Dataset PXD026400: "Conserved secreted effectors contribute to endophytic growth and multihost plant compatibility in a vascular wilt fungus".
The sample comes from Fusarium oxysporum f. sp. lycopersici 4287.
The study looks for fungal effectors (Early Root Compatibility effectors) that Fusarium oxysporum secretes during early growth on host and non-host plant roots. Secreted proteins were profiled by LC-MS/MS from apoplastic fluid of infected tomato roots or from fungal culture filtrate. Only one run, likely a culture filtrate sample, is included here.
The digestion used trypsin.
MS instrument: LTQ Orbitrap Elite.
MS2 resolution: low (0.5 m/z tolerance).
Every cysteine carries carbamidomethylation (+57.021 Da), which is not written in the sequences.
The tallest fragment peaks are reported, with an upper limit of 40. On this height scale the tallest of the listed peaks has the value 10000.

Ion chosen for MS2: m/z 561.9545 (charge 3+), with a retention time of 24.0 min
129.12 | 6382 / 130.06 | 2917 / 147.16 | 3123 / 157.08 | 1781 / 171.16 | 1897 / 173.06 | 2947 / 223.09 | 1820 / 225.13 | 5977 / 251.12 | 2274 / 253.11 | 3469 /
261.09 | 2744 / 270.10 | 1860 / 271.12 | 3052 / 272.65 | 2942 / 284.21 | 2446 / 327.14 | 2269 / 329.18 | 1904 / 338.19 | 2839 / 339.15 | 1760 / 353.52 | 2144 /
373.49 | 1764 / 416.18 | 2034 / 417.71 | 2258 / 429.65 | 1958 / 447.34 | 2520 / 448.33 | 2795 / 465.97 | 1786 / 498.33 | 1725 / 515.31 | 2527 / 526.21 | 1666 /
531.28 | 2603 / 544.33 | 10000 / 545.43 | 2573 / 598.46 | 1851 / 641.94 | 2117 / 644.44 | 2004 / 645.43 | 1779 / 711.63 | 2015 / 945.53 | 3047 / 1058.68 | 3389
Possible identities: {"GGSSISHLYTHPTQAK": 0.90}
Modified residues: none
Elemental formula: C73H114N22O24
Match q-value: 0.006
Neutral mass: 1682.842 Da
Residues whose order the peaks leave open: G1-S4, Y9-H11, T13-A15
Peak labels:
129.12 | 6382 <y1-H2O> / 130.06 | 2917 <unassigned> / 147.16 | 3123 <y1> / 157.08 | 1781 <unassigned> / 171.16 | 1897 <unassigned> / 173.06 | 2947 <unassigned> / 223.09 | 1820 <unassigned> / 225.13 | 5977 <unassigned> / 251.12 | 2274 <unassigned> / 253.11 | 3469 <unassigned> /
261.09 | 2744 <unassigned> / 270.10 | 1860 <unassigned> / 271.12 | 3052 <b4-H2O> / 272.65 | 2942 <y5++> / 284.21 | 2446 <unassigned> / 327.14 | 2269 <unassigned> / 329.18 | 1904 <y3-NH3> / 338.19 | 2839 <unassigned> / 339.15 | 1760 <unassigned> / 353.52 | 2144 <unassigned> /
373.49 | 1764 <unassigned> / 416.18 | 2034 <unassigned> / 417.71 | 2258 <unassigned> / 429.65 | 1958 <unassigned> / 447.34 | 2520 <y4> / 448.33 | 2795 <unassigned> / 465.97 | 1786 <y12+++> / 498.33 | 1725 <unassigned> / 515.31 | 2527 <unassigned> / 526.21 | 1666 <unassigned> /
531.28 | 2603 <unassigned> / 544.33 | 10000 <y5> / 545.43 | 2573 <y5 isotope> / 598.46 | 1851 <y10++> / 641.94 | 2117 <y11++> / 644.44 | 2004 <unassigned> / 645.43 | 1779 <unassigned> / 711.63 | 2015 <unassigned> / 945.53 | 3047 <y8> / 1058.68 | 3389 <y9>